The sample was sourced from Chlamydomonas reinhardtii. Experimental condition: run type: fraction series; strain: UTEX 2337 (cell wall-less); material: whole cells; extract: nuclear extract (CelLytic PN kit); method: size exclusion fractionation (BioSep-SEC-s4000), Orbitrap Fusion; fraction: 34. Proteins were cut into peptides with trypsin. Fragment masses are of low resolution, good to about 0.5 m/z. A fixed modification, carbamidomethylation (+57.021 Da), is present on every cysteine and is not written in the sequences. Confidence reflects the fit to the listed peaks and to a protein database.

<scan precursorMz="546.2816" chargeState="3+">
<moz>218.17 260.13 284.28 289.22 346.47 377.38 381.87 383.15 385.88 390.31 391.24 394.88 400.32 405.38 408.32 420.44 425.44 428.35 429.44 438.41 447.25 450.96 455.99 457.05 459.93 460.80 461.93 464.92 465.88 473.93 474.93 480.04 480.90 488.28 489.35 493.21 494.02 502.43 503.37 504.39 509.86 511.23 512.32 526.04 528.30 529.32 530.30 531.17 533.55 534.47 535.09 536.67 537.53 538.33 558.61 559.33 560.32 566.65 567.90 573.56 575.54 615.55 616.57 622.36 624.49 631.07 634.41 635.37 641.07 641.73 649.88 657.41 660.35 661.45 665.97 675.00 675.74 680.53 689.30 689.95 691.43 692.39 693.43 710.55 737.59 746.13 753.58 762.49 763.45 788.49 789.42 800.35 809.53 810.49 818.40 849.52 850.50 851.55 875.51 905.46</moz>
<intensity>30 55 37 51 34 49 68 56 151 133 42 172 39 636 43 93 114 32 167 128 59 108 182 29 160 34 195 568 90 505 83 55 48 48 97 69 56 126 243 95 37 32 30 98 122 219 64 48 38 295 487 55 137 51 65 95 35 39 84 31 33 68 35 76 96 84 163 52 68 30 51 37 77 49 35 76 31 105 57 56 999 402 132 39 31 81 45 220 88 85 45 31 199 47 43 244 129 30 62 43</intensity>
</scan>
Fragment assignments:
218.17  y2
289.22  y3
390.31  y4
503.37  y5
634.41  y6
691.43  y7
762.49  y8
849.52  y9
425.44  y9 2+
489.35  y10 2+
260.13  b2
488.28  b4
559.33  b5
660.35  b6
788.49  b7
394.88  b7 2+
875.51  b8
438.41  b8 2+
473.93  b9 2+
502.43  b10 2+
567.90  b11 2+
624.49  b12 2+
746.13  b15 2+
680.53  y14-H2O 2+
429.44  b8-H2O 2+
464.92  b9-H2O 2+
391.24  y4 13C
504.39  y5 13C
560.32  b5 13C
635.37  y6 13C
692.39  y7 13C
763.45  y8 13C
789.42  b7 13C
850.50  y9 13C
Plausible peptides:
  MKLDATQSAGMITAAK, 99%
Mods: none | Chemical formula: C68H121N19O23S2 | Mass error: -5.8 ppm | Share of listed intensity explained: 50% | Bond coverage: 13 of 15 | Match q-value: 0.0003